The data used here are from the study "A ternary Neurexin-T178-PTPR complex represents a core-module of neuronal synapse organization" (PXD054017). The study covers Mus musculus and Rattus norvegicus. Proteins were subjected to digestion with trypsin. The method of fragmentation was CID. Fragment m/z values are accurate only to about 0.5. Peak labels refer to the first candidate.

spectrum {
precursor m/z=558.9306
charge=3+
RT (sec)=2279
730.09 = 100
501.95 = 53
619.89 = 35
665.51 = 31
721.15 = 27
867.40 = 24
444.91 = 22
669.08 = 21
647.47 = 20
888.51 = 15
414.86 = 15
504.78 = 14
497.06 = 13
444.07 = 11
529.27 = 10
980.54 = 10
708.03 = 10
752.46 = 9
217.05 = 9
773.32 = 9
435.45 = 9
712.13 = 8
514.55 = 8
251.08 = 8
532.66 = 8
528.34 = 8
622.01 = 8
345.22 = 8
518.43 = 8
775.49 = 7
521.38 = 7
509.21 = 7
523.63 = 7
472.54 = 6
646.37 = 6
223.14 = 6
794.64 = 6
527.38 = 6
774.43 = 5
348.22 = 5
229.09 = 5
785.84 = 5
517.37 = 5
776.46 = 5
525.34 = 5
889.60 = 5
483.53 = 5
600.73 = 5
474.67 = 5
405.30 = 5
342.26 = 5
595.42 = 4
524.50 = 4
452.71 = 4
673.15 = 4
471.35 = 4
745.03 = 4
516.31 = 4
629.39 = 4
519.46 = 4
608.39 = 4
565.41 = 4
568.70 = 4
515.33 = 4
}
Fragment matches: [(414.86, "y8++"), (444.07, "y13+++"), (471.35, "y9++"), (514.55, "y10++"), (565.41, "y11++"), (619.89, "y6"), (622.01, "y12++"), (647.47, "b6"), (665.51, "y13++"), (730.09, "y14++")]
Top candidate: SEESLTSLHAVDGDSK, probability 0.99
Mods: none; Chemical formula: C68H111N19O30; Error: -2.7 ppm; Explained intensity: 34%; Cleavages seen: 8 of 15; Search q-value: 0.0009